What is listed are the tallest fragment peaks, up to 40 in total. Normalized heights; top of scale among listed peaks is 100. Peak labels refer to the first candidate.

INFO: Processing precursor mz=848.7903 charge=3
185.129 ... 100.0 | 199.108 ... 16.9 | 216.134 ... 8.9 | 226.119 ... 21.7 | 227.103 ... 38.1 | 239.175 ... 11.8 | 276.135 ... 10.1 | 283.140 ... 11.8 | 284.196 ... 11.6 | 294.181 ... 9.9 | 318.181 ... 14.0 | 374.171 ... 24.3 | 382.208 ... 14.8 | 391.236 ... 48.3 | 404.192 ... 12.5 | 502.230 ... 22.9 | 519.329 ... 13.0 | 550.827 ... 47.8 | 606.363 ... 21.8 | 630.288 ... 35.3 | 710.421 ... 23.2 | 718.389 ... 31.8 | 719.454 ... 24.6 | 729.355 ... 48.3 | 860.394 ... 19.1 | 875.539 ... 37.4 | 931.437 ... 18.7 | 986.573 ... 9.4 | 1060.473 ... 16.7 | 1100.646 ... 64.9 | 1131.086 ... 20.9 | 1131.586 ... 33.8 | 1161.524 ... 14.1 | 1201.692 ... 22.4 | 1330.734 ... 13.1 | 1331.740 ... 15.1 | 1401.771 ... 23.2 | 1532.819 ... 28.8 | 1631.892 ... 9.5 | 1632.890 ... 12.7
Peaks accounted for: no ion series assigned
Assignment: unassigned

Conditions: For digestion, trypsin was used. Which instrument? Q Exactive.